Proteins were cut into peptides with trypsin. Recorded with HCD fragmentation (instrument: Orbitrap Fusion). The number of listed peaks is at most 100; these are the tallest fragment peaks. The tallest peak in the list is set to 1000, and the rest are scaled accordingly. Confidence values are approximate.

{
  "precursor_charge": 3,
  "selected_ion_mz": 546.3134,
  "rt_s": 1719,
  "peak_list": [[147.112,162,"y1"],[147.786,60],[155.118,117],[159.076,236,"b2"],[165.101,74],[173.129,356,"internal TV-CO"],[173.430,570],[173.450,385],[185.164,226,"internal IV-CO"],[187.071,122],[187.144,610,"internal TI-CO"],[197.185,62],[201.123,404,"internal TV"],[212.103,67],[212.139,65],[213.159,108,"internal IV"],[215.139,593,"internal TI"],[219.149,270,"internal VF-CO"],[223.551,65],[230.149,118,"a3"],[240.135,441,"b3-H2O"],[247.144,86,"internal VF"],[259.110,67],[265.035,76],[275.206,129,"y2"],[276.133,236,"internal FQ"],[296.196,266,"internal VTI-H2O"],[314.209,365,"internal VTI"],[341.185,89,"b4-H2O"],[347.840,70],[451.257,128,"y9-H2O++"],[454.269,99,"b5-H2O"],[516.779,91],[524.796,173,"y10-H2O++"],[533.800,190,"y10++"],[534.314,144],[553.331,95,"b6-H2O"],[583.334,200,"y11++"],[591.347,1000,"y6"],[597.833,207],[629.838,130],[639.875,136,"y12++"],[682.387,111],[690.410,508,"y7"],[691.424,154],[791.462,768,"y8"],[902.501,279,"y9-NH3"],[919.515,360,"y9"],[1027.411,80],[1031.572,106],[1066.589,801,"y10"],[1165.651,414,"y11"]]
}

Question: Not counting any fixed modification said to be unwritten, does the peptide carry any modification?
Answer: None.

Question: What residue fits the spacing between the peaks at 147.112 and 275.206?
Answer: A gap of 128.094 fits lysine (K), residue mass 128.095.

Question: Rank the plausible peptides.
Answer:
  GTVTIVFQTVGASTKK - 99%

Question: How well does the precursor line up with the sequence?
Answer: Calculated m/z: 546.3138; error: -0.7 ppm.

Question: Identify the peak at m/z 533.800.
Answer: You are looking at y10++ at m/z 533.800, which corresponds to the last 10 residues (FQTVGASTKK), charge 2+.

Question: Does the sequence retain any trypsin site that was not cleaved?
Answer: No cut occurred after K15, so the count is 1.

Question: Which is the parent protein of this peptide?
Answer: Ferredoxin--NADP(+) reductase subunit alpha (CD630_15360, Q18C55), residues 58 to 73.